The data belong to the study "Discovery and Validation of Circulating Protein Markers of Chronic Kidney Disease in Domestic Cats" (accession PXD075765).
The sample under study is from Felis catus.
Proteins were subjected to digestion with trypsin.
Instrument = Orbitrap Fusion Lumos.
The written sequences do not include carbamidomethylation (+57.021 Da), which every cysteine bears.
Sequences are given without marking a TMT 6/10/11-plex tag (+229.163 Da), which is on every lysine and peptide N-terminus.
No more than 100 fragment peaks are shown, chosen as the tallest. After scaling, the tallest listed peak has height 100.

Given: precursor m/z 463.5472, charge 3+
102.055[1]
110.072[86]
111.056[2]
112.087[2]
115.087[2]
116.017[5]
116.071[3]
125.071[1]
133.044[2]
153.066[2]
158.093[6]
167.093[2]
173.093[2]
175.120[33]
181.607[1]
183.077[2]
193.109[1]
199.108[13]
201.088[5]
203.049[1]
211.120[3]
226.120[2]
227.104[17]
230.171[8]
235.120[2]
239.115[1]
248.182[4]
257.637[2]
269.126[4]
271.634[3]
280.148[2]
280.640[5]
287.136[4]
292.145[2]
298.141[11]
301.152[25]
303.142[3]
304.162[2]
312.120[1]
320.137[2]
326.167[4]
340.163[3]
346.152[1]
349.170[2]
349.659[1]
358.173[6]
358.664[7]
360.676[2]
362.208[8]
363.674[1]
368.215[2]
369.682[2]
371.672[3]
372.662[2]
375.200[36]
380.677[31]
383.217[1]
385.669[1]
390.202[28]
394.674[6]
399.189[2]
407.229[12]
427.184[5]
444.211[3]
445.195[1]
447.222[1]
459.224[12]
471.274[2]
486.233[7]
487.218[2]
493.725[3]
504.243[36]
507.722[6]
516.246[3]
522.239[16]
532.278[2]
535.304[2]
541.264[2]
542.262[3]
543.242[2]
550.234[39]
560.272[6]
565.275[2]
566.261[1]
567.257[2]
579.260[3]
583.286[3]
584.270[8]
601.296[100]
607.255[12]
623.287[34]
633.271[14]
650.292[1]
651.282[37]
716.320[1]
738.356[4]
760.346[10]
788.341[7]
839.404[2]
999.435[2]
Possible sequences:
1) CCTHPEAER [almost certain]
Modifications: only the fixed ones; Error: +1.6 ppm; Bond coverage: 8 of 8; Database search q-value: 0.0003; Protein's organism: Felis catus
Peak labels: [(601.296, "y5"), (110.072, "imm. H"), (550.234, "b2"), (651.282, "b3"), (375.200, "y3"), (504.243, "y4"), (623.287, "a3"), (175.120, "y1"), (390.202, "b1"), (301.152, "y5^2"), (227.104, "int. PE"), (522.239, "a2"), (633.271, "b3-18"), (199.108, "int. PE-28"), (298.141, "int. PEA"), (760.346, "a4"), (362.208, "a1"), (584.270, "y5-17"), (230.171, "tag ion"), (788.341, "b4"), (486.233, "y4-18"), (158.093, "y1-17"), (394.674, "b4^2"), (507.722, "b6^2"), (358.173, "y3-17"), (427.184, "int. PEAE"), (201.088, "int. EA"), (738.356, "y6"), (287.136, "y2-17"), (211.120, "int. TH-28"), (583.286, "y5-18"), (133.044, "imm. C(cam)"), (304.162, "y2"), (292.145, "y5-18^2"), (173.093, "int. EA-28"), (112.087, "imm. R-17"), (999.435, "y8"), (369.682, "y6^2"), (487.218, "y4-17"), (543.242, "b7^2"), (360.676, "y6-18^2"), (839.404, "y7"), (235.120, "int. HP"), (183.077, "int. EA-18"), (385.669, "b4-18^2"), (102.055, "imm. E"), (239.115, "int. TH")]